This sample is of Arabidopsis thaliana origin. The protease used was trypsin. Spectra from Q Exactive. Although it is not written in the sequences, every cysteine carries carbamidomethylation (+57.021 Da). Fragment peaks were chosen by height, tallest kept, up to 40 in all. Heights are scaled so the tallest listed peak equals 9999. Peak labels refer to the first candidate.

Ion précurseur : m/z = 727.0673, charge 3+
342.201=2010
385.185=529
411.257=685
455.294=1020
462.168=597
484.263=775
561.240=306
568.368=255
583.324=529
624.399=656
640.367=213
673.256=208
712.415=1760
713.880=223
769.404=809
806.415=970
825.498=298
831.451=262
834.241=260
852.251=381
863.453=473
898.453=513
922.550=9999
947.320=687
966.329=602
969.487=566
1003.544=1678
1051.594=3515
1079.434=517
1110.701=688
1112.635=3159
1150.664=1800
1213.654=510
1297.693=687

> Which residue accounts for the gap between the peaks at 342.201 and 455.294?
Here the gap is 113.093, a match for leucine or isoleucine (L/I) with its residue mass of 113.084.

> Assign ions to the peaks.
mz,ion
712.415,y(6)
825.498,y(7) +L
922.550,y(8) +P
1051.594,y(9) +E
1150.664,y(10) +V
1297.693,y(11) +M(+15.99)
713.880,y(12)^2 +E
806.415,y(14)^2 +NA
342.201,b(3) +LDI
455.294,b(4) +L
568.368,b(5) +I
462.168,int NAEM(+15.99)

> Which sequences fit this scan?
LDILINAEM(+15.99)VEPLSTIVHR
How sure: 99%

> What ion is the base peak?
m/z 922.550 is labelled y(8), which refers to the last 8 residues (PLSTIVHR), charge 1+.

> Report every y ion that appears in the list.
y6, y7, y8, y9, y10, y11, y12 and y14.

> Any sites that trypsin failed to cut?
Missed sites: 0.